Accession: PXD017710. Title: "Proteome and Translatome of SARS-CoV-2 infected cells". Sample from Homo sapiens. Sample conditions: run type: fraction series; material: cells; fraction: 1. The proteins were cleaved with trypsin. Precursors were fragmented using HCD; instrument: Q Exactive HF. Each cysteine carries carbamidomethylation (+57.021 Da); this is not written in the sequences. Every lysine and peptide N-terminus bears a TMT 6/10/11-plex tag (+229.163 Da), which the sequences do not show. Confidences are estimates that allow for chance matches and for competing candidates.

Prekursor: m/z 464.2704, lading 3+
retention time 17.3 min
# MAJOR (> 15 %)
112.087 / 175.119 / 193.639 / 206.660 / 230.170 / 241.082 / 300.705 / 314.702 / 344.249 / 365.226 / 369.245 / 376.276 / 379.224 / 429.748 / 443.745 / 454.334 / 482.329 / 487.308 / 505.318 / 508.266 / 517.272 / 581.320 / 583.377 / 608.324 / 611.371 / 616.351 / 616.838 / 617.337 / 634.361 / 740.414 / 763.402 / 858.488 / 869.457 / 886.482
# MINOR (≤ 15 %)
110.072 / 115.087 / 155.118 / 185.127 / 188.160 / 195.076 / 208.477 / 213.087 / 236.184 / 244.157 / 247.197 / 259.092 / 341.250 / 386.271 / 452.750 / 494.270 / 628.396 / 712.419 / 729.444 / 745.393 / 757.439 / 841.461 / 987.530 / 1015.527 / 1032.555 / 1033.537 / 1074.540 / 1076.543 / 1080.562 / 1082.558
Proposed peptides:
  RLEEEEK	favoured
  RIEEEEK	outside chance
Mass alone cannot separate the I and L versions.
Neutral mass: 1389.789 Da
Peak assignments under the best match:
imm(R-NH3) 112.087
b1^2 193.639
whole tag 230.170
int EE-H2O 241.082
y2-H2O^2 244.157
int EE 259.092
b3^2 314.702
y1 376.276
b4^2 379.224
b1 386.271
b5^2 443.745
b2-NH3 482.329
y2-H2O 487.308
y2 505.318
b6^2 508.266
b3-NH3 611.371
y3-H2O 616.351
y3-NH3 617.337
b3 628.396
y3 634.361
a4 729.444
b4-NH3 740.414
y4-H2O 745.393
b4 757.439
y4 763.402
a5 858.488
b5-NH3 869.457
b5 886.482
a6 987.530
b6 1015.527